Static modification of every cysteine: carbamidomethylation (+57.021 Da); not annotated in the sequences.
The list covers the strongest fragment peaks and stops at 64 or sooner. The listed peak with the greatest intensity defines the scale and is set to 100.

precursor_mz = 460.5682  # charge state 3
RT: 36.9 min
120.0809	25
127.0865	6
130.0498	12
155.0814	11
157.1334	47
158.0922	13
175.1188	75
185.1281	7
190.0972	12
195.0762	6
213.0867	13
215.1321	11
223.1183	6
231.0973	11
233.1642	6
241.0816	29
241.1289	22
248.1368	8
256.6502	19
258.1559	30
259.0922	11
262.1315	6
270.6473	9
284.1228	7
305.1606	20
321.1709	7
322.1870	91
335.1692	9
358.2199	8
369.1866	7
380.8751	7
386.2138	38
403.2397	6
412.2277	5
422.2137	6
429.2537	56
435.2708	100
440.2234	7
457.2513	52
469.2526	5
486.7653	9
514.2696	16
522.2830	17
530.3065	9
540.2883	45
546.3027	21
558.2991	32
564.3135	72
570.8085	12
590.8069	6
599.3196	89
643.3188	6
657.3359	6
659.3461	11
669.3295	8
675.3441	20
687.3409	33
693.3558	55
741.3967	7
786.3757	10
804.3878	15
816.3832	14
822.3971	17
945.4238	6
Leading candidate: TRQATEEELFR - near certain, 99%
Formula: C58H94N18O21 | Precursor mass error: -1.0 ppm | Bond coverage: 9 of 10 | Protein: Probable imidazolonepropionase (AMDHD1, Q96NU7) | Species: Homo sapiens | Observed mass: 1378.683 Da | Stretches of unproven order: T1-R2
What each peak is:
120.0809	25 "imm(F)"
127.0865	6 "?"
130.0498	12 "?"
155.0814	11 "?"
157.1334	47 "?"
158.0922	13 "y1-NH3"
175.1188	75 "y1"
185.1281	7 "?"
190.0972	12 "?"
195.0762	6 "?"
213.0867	13 "int. TE-H2O"
215.1321	11 "?"
223.1183	6 "?"
231.0973	11 "int. TE"
233.1642	6 "?"
241.0816	29 "int. EE-H2O"
241.1289	22 "b2-NH3"
248.1368	8 "?"
256.6502	19 "?"
258.1559	30 "b2"
259.0922	11 "int. EE"
262.1315	6 "?"
270.6473	9 "b5-H2O(2+)"
284.1228	7 "?"
305.1606	20 "y2-NH3"
321.1709	7 "?"
322.1870	91 "y2"
335.1692	9 "b6-H2O(2+)"
358.2199	8 "a3"
369.1866	7 "b3-NH3"
380.8751	7 "?"
386.2138	38 "b3"
403.2397	6 "?"
412.2277	5 "?"
422.2137	6 "?"
429.2537	56 "a4"
435.2708	100 "y3"
440.2234	7 "b4-NH3"
457.2513	52 "b4"
469.2526	5 "?"
486.7653	9 "?"
514.2696	16 "?"
522.2830	17 "?"
530.3065	9 "a5"
540.2883	45 "b5-H2O"
546.3027	21 "y4-H2O"
558.2991	32 "b5"
564.3135	72 "y4"
570.8085	12 "?"
590.8069	6 "?"
599.3196	89 "?"
643.3188	6 "?"
657.3359	6 "?"
659.3461	11 "a6"
669.3295	8 "b6-H2O"
675.3441	20 "y5-H2O"
687.3409	33 "b6"
693.3558	55 "y5"
741.3967	7 "?"
786.3757	10 "?"
804.3878	15 "y6-H2O"
816.3832	14 "b7"
822.3971	17 "y6"
945.4238	6 "b8"

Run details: The origin of the sample is Homo sapiens. Enzyme: trypsin. Fragmentation by HCD.